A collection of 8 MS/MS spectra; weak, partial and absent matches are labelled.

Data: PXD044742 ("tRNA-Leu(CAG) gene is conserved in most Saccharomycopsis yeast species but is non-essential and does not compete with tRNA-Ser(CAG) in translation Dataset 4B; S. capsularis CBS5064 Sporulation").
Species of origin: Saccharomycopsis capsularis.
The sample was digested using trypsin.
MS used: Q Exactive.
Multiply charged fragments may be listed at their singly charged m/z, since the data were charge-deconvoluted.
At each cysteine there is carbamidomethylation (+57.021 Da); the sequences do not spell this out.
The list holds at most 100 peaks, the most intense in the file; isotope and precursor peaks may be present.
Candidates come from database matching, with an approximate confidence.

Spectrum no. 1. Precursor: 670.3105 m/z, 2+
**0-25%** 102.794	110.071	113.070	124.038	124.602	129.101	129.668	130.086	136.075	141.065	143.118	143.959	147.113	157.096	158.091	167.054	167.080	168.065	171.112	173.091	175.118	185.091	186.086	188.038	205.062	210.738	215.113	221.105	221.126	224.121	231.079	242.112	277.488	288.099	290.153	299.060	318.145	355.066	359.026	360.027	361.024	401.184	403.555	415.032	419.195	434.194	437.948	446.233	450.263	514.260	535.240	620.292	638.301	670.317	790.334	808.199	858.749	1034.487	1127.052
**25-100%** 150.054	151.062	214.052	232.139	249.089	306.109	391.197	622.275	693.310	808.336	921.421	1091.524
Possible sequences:
  DMGLLDASTSDGR as its M+2 isotope | probable
Modifications: none; Chemical formula: C52H88N16O23S; Backbone bonds with an ion: 9 of 12; Stretches of unproven order: D1-M2, G3-L4, S10-D11
Matched peaks: 143.12 -> internal GL-CO, 158.09 -> y(1)-NH3, 171.11 -> internal GL, 175.12 -> y(1), 215.11 -> y(2)-NH3, 232.14 -> y(2), 434.19 -> y(4), 535.24 -> y(5), 622.28 -> y(6), 693.31 -> y(7), 808.34 -> y(8), 921.42 -> y(9), 1091.52 -> y(11)

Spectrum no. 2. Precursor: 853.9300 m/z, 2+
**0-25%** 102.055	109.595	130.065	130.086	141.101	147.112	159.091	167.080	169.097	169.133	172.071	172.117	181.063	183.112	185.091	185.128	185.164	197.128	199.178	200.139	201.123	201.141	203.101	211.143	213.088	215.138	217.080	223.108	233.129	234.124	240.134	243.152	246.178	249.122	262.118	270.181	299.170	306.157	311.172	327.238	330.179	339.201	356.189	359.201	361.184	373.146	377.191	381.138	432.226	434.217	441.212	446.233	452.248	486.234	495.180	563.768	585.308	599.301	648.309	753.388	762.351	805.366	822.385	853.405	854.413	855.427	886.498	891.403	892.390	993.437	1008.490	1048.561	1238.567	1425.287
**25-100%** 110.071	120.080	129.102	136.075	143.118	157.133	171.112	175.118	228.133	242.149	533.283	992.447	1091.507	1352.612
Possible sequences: none found

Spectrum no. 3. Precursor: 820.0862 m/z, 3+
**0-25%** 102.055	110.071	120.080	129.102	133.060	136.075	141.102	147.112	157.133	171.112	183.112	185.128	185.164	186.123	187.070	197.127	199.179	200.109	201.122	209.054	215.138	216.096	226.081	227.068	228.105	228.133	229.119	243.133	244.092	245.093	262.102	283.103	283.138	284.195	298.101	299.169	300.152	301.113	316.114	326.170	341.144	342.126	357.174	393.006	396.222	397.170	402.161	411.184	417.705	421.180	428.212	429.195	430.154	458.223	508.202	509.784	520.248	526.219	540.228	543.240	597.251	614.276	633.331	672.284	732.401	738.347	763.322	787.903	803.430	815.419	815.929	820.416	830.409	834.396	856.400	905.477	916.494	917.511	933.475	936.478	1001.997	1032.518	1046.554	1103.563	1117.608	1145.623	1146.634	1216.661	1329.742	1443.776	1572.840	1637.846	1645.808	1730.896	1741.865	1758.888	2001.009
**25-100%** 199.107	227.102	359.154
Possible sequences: none found

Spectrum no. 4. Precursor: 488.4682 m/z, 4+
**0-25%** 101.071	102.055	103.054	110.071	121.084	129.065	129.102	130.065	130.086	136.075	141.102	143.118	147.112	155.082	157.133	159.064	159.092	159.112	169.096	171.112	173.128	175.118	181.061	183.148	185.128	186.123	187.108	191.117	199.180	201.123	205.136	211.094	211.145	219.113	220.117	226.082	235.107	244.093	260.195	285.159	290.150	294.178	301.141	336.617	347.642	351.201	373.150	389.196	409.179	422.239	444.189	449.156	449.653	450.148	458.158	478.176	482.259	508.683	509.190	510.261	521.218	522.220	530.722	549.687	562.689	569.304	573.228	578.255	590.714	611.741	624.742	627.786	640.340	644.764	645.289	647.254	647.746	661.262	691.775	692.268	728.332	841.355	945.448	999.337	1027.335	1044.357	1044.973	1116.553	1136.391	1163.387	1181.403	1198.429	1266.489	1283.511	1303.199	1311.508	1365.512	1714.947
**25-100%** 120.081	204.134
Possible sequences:
  QDFAEATNEPGLAFAFGK and a calcium ion in place of two protons (+37.947 Da), position not fixed by the fragments | probable
Matched peaks: 101.07 -> a(1), 102.06 -> imm. E, 120.08 -> imm. F, 121.08 -> imm. F M+1, 129.10 -> y(1)-H2O, 130.09 -> y(1)-NH3, 143.12 -> internal GL-CO, 147.11 -> y(1), 155.08 -> internal PG, 157.13 -> internal LA-CO, 171.11 -> internal GL, 185.13 -> internal LA, 186.12 -> y(2)-H2O, 187.11 -> y(2)-NH3, 191.12 -> internal FA-CO, 204.13 -> y(2), 205.14 -> y(2) M+1, 219.11 -> internal FA, 220.12 -> internal FA M+1, 226.08 -> b(2)-H2O, 244.09 -> b(2), 285.16 -> y(5)++, 290.15 -> internal AFA, 351.20 -> y(3), 373.15 -> b(3)-H2O, 422.24 -> y(4), 444.19 -> b(4)-H2O, 510.26 -> y(10)-NH3++, 569.30 -> y(5), 640.34 -> y(6), 1027.34 -> b(9)-NH3, 1044.36 -> b(9), 1181.40 -> b(11)-NH3, 1198.43 -> b(11), 1283.51 -> a(12), 1311.51 -> b(12), 1365.51 -> b(13)-NH3

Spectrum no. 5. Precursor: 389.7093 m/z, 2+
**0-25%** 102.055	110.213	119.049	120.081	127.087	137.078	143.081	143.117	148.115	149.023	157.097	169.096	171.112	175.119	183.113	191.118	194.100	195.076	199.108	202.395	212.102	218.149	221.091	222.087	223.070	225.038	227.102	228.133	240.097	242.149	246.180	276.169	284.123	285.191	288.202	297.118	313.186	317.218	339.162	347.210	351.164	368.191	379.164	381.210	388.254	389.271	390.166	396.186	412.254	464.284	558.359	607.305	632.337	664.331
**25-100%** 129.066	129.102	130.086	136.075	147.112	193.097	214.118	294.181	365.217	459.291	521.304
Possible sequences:
  LGPEYAK as its M+1 isotope | probable
Modifications: none; Chemical formula: C36H56N8O11; Backbone bonds with an ion: 5 of 6; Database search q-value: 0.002; Stretches of unproven order: P3-E4
Matched peaks: 102.06 -> imm. E, 129.10 -> y(1)-H2O, 130.09 -> y(1)-NH3, 136.08 -> imm. Y, 137.08 -> imm. Y M+1, 143.12 -> a(2), 147.11 -> y(1), 148.12 -> y(1) M+1, 171.11 -> b(2), 218.15 -> y(2), 284.12 -> internal GPE, 381.21 -> y(3), 390.17 -> internal PEY, 607.31 -> y(5), 664.33 -> y(6)

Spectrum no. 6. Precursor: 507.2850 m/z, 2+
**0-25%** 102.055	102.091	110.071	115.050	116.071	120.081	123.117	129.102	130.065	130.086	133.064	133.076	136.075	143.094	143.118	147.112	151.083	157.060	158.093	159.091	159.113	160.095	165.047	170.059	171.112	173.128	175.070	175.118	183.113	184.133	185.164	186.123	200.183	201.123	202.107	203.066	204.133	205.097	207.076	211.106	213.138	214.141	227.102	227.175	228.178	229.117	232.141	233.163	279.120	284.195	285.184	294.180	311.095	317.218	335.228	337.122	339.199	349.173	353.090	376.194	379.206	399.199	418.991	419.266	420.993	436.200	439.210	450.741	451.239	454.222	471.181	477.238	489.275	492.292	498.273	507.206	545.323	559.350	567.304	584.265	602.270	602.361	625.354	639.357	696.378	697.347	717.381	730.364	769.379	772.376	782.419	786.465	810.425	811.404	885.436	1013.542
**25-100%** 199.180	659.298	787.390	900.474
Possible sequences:
  ILGYIDIGK and a sodium ion in place of a proton (+21.982 Da), position not fixed by the fragments | probable
Matched peaks: 129.10 -> y(1)-H2O, 130.09 -> y(1)-NH3, 136.08 -> imm. Y, 143.12 -> internal LG-CO, 147.11 -> y(1), 171.11 -> internal LG, 186.12 -> y(2)-H2O, 199.18 -> a(2), 200.18 -> a(2) M+1, 204.13 -> y(2), 227.18 -> b(2), 228.18 -> b(2) M+1, 284.20 -> b(3), 317.22 -> y(3), 450.74 -> y(8)++, 454.22 -> y(4), 471.18 -> internal GYID(na), 498.27 -> prec-H2O++, 567.30 -> y(5), 697.35 -> b(6), 730.36 -> y(6), 769.38 -> y(7)-H2O, 787.39 -> y(7), 810.43 -> b(7), 900.47 -> y(8)

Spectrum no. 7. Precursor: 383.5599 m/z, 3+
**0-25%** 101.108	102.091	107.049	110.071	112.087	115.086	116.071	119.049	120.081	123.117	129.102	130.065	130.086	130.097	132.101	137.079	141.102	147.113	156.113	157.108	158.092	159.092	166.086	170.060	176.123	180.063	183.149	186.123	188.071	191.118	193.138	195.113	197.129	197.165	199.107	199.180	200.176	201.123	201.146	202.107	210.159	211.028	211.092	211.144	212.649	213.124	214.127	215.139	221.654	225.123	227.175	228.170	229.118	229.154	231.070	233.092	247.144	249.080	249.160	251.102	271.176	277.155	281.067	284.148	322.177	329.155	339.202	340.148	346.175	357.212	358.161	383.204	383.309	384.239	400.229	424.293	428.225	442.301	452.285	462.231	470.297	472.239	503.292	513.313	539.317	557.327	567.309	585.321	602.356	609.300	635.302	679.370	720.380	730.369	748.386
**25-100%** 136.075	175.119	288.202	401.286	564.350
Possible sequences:
  KVEVD(me)YLLR | outside chance
  KVE(me)VDYLLR | outside chance
Localization is not certain.
Matched peaks, taking the likeliest candidate: 101.11 -> a(1), 112.09 -> imm. R-NH3, 136.08 -> imm. Y, 137.08 -> imm. Y M+1, 157.11 -> y(1)-H2O, 158.09 -> y(1)-NH3, 175.12 -> y(1), 176.12 -> y(1) M+1, 199.18 -> internal LL-CO, 200.18 -> a(2), 201.12 -> internal VE-CO, 201.15 -> y(3)++, 210.16 -> b(2)-H2O, 211.14 -> b(2)-NH3, 227.18 -> internal LL, 228.17 -> b(2), 229.12 -> internal VE, 249.16 -> internal YL-CO, 271.18 -> y(2)-NH3, 277.16 -> internal YL, 288.20 -> y(2), 339.20 -> b(3)-H2O, 340.15 -> internal EVD(me)-H2O, 357.21 -> b(3), 358.16 -> internal EVD(me), 401.29 -> y(3), 557.33 -> a(5), 564.35 -> y(4), 567.31 -> b(5)-H2O, 585.32 -> b(5), 730.37 -> b(6)-H2O, 748.39 -> b(6)

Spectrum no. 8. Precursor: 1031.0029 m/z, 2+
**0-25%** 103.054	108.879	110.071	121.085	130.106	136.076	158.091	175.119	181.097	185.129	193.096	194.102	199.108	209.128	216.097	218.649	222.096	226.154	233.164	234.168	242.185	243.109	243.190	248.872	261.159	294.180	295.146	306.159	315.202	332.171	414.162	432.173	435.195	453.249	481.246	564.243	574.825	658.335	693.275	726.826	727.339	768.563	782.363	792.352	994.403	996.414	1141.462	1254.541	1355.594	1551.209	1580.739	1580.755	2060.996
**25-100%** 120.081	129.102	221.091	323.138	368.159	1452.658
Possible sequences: none found